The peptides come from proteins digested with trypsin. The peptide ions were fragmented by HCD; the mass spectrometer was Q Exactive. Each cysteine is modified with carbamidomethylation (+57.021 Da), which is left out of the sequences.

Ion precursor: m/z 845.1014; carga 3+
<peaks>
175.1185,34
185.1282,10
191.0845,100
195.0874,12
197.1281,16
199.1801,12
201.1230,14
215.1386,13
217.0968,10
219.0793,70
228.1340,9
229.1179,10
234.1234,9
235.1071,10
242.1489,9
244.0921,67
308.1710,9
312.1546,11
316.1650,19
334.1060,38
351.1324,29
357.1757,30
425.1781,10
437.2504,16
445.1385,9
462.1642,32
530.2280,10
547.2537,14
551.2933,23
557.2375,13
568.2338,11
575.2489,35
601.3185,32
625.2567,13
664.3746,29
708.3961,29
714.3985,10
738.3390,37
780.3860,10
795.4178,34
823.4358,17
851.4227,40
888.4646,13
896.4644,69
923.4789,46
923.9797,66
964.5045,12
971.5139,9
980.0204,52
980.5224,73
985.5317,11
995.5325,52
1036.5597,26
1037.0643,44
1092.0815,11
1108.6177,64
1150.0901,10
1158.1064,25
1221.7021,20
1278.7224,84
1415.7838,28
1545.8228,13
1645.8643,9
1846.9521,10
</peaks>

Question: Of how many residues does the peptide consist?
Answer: The peptide is 22 residues long.

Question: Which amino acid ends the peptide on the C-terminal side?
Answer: R, that is, arginine.

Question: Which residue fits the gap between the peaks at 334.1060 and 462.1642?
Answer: Measured gap 128.0582 versus residue mass 128.0586: a match to glutamine (Q).

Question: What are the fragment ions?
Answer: y_1 175.1185; y_3 437.2504; y_4 551.2933; y_5 664.3746; y_6 795.4178; y_7 896.4644; y_8 995.5325; y_9 1108.6177; y_10 1221.7021; y_11 1278.7224; y_12 1415.7838; y_12 2+ 708.3961; y_14 1645.8643; y_14 2+ 823.4358; y_16 2+ 923.4789; y_17 2+ 980.0204; y_18 2+ 1036.5597; y_20 2+ 1158.1064; b_2 219.0793; b_3 334.1060; b_4 462.1642; b_5 575.2489; y_17-NH3 2+ 971.5139; y_19-NH3 2+ 1092.0815; b_4-NH3 445.1385; b_5-H2O 557.2375; a_2 191.0845; a_5 547.2537; internal IA 185.1282; internal HG 195.0874; internal VT 201.1230; internal LN 228.1340; internal QL 242.1489; internal DQ 244.0921; internal HGI 308.1710; internal DQL 357.1757; internal TEHG 425.1781; y_16 2+ 13C 923.9797; y_17 2+ 13C 980.5224; y_18 2+ 13C 1037.0643

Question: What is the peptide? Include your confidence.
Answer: SMDQLIAETEHGIIVTMLNYVR - very strong, 99%

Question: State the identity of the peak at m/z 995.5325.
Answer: That's y_8 at m/z 995.5325, in other words the last 8 residues (VTMLNYVR), charge 1+.

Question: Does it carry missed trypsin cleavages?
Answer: Zero.

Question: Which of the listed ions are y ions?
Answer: y1, y3, y4, y5, y6, y7, y8, y9, y10, y11, y12, y14, y16, y17, y18 and y20.